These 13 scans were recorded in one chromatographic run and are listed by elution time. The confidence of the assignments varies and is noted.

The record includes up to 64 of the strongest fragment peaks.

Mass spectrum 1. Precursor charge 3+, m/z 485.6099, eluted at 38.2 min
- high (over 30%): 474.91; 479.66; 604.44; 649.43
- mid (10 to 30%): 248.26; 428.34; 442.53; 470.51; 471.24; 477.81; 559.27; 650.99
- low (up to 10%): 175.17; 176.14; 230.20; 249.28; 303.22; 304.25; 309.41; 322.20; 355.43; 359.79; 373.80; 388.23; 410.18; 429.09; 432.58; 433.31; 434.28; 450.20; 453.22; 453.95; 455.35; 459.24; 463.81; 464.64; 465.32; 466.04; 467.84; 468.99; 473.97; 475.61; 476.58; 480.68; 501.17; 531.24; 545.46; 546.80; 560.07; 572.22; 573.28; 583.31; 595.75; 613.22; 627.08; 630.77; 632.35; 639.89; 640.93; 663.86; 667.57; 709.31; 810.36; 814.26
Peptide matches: unidentified

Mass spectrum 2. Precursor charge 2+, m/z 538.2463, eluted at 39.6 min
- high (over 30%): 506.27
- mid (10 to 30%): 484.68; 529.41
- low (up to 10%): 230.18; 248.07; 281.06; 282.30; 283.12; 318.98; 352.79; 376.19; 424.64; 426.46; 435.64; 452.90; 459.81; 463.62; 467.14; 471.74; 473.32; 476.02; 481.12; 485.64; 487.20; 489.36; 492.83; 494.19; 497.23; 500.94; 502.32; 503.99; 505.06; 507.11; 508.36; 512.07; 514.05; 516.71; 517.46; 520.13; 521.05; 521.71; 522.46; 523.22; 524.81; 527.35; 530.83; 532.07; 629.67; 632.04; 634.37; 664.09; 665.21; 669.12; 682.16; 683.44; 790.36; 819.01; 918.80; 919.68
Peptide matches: unassigned

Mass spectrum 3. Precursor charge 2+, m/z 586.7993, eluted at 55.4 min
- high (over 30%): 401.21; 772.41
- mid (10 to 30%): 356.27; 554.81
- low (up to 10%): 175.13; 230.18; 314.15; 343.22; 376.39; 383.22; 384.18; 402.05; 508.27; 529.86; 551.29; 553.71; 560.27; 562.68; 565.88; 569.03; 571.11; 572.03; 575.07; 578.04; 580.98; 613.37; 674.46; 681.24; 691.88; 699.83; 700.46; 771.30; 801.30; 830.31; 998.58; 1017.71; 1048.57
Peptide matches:
1) (+229.16)-LGC(+57.02)PDPER: 0.65
Ion assignments: 175.13 y1+, 343.22 b1+, 384.18 y3-NH3+, 401.21 y3+, 402.05 y3+ isotope, 560.27 b3+, 578.04 prec-H2O++, 772.41 b5+, 830.31 y7+, 998.58 b7+

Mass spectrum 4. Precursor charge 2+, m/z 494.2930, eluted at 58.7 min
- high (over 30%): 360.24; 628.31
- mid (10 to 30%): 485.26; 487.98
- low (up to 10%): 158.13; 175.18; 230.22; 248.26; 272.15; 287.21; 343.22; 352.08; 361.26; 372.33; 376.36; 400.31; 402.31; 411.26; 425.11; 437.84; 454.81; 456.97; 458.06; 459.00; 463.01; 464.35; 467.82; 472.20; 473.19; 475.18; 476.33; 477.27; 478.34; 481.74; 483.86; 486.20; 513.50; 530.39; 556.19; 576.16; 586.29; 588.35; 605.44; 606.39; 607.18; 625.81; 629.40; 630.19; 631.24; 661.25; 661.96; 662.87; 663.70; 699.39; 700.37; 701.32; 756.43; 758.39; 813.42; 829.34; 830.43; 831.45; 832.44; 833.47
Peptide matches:
1) (+229.16)-IGLDANR: 0.85
Mods: a TMT 6/10/11-plex tag on the N-terminus; Matched intensity: 60%; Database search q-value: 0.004
Ion assignments: 175.18 y1+, 360.24 y3+, 361.26 y3+ isotope, 372.33 a2+, 400.31 b2+, 513.50 b3+, 588.35 y5+, 628.31 b4+ or y6-NH3+, 699.39 b5+, 700.37 b5+ isotope, 813.42 b6+

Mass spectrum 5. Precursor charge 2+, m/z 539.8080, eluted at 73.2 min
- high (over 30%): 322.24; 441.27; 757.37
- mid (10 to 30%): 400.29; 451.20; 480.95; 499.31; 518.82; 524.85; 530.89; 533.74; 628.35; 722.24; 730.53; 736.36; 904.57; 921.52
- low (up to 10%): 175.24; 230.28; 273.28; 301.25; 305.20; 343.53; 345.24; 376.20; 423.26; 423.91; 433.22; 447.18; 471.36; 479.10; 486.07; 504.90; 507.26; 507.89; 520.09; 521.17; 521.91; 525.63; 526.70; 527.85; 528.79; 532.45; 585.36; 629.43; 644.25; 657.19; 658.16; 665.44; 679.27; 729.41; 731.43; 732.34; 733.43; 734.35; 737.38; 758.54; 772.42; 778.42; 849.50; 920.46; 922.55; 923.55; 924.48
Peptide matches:
1) (+229.16)-AVLDEFR: 0.65
Ion assignments: 175.24 y1+, 273.28 a1+, 301.25 b1+, 305.20 y2-NH3+, 322.24 y2+, 400.29 b2+, 433.22 y3-H2O+, 451.20 y3+, 530.89 prec-H2O++, 628.35 b4+, 629.43 b4+ isotope, 679.27 y5+, 729.41 a5+, 757.37 b5+, 758.54 b5+ isotope, 778.42 y6+, 904.57 b6+

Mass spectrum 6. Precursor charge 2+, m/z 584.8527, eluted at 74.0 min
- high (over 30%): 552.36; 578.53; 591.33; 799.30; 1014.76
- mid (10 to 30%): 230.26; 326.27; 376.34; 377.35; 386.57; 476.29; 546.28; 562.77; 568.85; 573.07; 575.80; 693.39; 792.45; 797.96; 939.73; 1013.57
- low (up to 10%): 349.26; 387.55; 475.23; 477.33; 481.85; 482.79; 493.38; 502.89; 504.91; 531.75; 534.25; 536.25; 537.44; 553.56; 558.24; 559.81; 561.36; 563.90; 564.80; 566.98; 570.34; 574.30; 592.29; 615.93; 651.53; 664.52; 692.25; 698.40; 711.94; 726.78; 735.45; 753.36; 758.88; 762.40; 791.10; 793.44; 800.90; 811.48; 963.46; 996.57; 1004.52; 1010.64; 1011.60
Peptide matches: unknown

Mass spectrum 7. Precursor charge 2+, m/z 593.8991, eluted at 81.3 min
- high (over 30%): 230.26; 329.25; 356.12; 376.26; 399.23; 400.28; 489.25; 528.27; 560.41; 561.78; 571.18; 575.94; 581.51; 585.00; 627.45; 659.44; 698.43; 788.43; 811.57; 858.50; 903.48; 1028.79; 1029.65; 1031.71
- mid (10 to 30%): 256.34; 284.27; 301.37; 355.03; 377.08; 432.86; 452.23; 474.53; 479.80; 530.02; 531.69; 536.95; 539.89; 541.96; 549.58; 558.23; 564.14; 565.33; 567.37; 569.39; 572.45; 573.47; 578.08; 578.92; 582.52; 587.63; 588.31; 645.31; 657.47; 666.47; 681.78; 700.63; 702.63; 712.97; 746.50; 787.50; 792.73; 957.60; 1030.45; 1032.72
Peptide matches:
1) (+229.16)-VAQVALK(+229.16): 0.95
Mods: a TMT 6/10/11-plex tag on the N-terminus and a TMT 6/10/11-plex tag on K7; Matched intensity: 41%; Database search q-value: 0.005
Ion assignments: 329.25 b1+, 376.26 y1+, 377.08 y1+ isotope, 400.28 b2+, 489.25 y2+, 528.27 b3+, 560.41 y3+, 585.00 prec-H2O++, 627.45 b4+, 659.44 y4+, 698.43 b5+, 787.50 y5+, 811.57 b6+, 858.50 y6+

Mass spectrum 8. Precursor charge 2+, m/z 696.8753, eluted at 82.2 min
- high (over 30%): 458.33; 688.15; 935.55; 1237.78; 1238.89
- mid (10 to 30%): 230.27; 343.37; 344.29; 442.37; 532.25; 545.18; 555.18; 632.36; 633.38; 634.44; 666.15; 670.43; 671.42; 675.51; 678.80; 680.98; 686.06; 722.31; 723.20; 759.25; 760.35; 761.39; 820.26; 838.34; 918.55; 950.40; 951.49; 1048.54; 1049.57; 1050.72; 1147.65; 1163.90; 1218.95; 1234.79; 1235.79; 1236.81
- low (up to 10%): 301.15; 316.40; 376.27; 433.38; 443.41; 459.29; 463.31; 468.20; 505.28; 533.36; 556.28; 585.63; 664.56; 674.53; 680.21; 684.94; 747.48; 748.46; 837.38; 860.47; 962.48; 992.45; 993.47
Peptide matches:
1) (+229.16)-NSGGFQDLVAR: 0.95
Mods: a TMT 6/10/11-plex tag on the N-terminus; Matched intensity: 33%; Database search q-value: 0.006
Ion assignments: 316.40 a1+, 344.29 b1+, 458.33 y4+, 459.29 y4+ isotope, 688.15 prec-H2O++, 918.55 b7-NH3+, 935.55 b7+, 962.48 y9+, 1048.54 b8+, 1049.57 y10+, 1147.65 b9+

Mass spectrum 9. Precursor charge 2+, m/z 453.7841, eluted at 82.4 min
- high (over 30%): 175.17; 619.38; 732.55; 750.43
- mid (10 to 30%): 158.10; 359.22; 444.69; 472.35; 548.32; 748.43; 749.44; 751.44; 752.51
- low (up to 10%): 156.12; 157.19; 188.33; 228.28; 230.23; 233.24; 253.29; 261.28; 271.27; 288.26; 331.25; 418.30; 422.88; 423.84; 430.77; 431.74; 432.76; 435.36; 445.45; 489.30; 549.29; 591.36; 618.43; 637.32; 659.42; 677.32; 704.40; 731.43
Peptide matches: none found

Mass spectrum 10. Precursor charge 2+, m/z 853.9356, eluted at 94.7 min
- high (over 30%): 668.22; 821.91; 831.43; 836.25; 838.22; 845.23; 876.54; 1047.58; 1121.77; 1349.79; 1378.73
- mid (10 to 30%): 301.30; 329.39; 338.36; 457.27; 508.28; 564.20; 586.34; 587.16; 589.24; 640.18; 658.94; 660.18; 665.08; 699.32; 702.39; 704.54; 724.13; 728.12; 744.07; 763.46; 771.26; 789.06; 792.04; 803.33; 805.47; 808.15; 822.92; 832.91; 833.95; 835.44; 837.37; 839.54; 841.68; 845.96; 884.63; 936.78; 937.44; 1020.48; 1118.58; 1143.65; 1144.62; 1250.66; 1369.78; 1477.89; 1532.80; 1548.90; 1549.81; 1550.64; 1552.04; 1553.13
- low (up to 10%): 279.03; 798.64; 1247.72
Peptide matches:
1) (+229.16)-VMELEPTNPEYR: 0.95
Mods: a TMT 6/10/11-plex tag on the N-terminus; Matched intensity: 37%; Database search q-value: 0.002
Ion assignments: 301.30 a1+, 329.39 b1+, 338.36 y2+, 564.20 y4+, 589.24 b3+, 702.39 b4+, 831.43 b5+, 845.23 prec-H2O++, 876.54 y7+, 1118.58 y9+, 1143.65 b8+, 1144.62 b8+ isotope, 1247.72 y10+, 1369.78 b10+, 1378.73 y11+, 1532.80 b11+

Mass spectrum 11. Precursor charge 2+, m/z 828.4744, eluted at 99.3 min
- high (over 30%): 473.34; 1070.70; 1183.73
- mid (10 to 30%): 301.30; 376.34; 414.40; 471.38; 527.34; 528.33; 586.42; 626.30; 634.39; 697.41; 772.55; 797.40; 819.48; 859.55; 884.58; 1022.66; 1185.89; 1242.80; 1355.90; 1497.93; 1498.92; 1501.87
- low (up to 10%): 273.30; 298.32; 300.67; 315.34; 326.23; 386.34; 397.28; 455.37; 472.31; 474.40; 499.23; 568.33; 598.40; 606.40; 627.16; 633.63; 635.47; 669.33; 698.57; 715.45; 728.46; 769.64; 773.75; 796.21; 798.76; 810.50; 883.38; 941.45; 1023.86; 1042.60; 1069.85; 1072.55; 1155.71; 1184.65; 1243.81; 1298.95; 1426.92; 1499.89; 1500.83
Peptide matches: no reliable match

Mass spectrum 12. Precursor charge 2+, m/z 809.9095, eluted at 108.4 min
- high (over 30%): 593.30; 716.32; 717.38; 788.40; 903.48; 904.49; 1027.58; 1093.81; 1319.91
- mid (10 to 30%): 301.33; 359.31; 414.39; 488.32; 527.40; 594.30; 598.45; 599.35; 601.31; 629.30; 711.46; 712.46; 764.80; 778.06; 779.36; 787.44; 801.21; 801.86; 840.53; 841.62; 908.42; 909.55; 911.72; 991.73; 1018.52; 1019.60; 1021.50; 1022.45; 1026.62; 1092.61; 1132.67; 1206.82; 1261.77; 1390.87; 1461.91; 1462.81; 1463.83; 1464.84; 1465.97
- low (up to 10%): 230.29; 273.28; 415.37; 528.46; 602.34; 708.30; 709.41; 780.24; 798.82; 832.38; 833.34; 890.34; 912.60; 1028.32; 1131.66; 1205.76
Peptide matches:
1) (+229.16)-EEIDAPTWLC(+57.02)R: 0.65
Ion assignments: 359.31 b1+, 488.32 b2+, 601.31 b3+, 602.34 b3+ isotope, 716.32 b4+, 717.38 b4+ isotope, 787.44 b5+, 801.21 prec-H2O++, 832.38 y6+, 903.48 y7+, 1018.52 y8+, 1131.66 y9+

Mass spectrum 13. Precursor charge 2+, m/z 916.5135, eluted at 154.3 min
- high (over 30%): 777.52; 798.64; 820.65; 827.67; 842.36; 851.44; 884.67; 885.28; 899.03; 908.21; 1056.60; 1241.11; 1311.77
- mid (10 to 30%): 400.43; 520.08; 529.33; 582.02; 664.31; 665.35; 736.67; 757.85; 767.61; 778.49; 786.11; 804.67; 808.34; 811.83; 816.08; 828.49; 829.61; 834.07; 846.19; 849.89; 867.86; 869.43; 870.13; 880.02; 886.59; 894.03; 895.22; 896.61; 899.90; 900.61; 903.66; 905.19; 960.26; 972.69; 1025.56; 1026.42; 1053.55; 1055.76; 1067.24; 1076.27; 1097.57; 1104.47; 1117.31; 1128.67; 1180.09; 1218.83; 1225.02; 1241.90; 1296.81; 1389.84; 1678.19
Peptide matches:
1) (+229.16)-EYAALFTATYLALR: 0.35
Ion assignments: 664.31 b4+, 736.67 y6+, 777.52 b5+, 778.49 b5+ isotope, 896.61 a6+, 1025.56 b7+, 1055.76 y9+

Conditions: Material from Paratrimastix pyriformis was analysed. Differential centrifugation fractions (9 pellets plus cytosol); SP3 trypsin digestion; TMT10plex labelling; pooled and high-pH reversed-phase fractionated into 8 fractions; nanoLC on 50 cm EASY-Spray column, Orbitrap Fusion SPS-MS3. Sample details: material: cells; tmt channels: differential centrifugation subcellular fractions (LOPIT). The digest was prepared with trypsin. MS2 spectra: CID, acquired on Orbitrap Fusion. Low-resolution MS/MS; allow 0.5 m/z on fragment masses.